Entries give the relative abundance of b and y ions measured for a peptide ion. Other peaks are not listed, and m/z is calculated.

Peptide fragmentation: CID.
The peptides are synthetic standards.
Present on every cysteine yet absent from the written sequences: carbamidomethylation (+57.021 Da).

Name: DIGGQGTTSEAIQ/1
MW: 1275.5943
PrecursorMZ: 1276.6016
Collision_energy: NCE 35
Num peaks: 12
629.289 2 b7
648.320 1 y6
730.337 5 b8
806.389 3 y8
817.369 3 b9
934.448 2 y9
946.411 13 b10
991.469 3 y10
1017.448 35 b11
1048.491 11 y11
1130.532 100 b12
1161.575 2 y12

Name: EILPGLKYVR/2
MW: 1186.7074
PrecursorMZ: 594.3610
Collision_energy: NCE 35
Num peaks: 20
175.119 2 y1
243.134 13 b2
274.187 1 y2
339.719 2 y5++
356.218 4 b3
368.229 4 y6++
416.756 100 y7++
437.251 8 y3
473.298 46 y8++
507.305 2 b9++
510.292 1 b5
529.840 7 y9++
565.346 16 y4
623.376 2 b6
678.430 4 y5
735.451 8 y6
832.504 70 y7
945.588 7 y8
1013.603 5 b9
1058.672 2 y9

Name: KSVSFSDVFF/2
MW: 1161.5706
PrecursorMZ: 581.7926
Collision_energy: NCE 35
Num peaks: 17
166.086 9 y1
313.155 54 y2
315.203 3 b3
376.185 2 b7++
402.235 3 b4
412.223 3 y3
425.719 5 b8++
499.253 27 b9++
527.250 2 y4
549.303 13 b5
614.282 5 y5
636.335 4 b6
751.362 5 b7
761.350 3 y6
848.383 4 y7
850.430 94 b8
997.499 100 b9